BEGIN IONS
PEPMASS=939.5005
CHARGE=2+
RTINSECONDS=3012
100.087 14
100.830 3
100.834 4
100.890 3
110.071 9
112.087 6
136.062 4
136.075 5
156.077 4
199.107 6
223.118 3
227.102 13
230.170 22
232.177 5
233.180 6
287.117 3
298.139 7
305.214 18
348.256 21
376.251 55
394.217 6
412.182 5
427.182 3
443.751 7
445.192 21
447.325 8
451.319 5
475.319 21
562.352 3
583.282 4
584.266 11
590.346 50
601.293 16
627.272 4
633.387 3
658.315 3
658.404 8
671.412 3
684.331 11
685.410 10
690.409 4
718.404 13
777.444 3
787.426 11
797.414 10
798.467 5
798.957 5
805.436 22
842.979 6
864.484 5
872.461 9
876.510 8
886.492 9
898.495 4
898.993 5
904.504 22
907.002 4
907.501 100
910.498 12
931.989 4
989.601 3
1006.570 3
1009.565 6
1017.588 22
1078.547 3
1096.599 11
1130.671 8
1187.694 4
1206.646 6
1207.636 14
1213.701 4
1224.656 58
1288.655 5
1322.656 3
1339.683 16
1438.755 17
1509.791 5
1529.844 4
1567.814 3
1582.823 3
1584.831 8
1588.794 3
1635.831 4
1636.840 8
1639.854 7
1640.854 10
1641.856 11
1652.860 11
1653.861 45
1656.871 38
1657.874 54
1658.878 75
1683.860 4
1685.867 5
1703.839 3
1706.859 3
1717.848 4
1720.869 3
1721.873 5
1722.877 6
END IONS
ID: [TMTpro]-AVDQSVLLM[Oxidation]RPEAE
Reliability: high, 99%
Alternatives: nothing close
Elemental formula: C74[13C]7H137N19[15N]2O27S
Organism: Bos taurus
Stretches of unproven order: P11-E14
Peaks accounted for:
112.087 → Imm-R-17
298.139 → int(PEA)
305.214 → whole tag
348.256 → a1
376.251 → b1
427.182 → y4-18
445.192 → y4
447.325 → a2
475.319 → b2
562.352 → a3
583.282 → y5-18
584.266 → y5-17
590.346 → b3
601.293 → y5
684.331 → y6-64
690.409 → a4
718.404 → b4
777.444 → a5
787.426 → b5-18
797.414 → y7-64
805.436 → b5
876.510 → a6
886.492 → b6-18
904.504 → b6
907.501 → precursor-64^2
910.498 → y8-64
1009.565 → y9-64
1017.588 → b7
1096.599 → y10-64
1130.671 → b8
1213.701 → b9-64
1224.656 → y11-64
1288.655 → y11
1339.683 → y12-64
1438.755 → y13-64

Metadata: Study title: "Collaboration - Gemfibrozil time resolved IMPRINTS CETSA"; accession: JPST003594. The sample under study is from Homo sapiens. Experimental condition: strain: PC3; fraction: 5. The sample was digested using trypsin. Spectra were acquired by HCD fragmentation; the instrument was Q Exactive.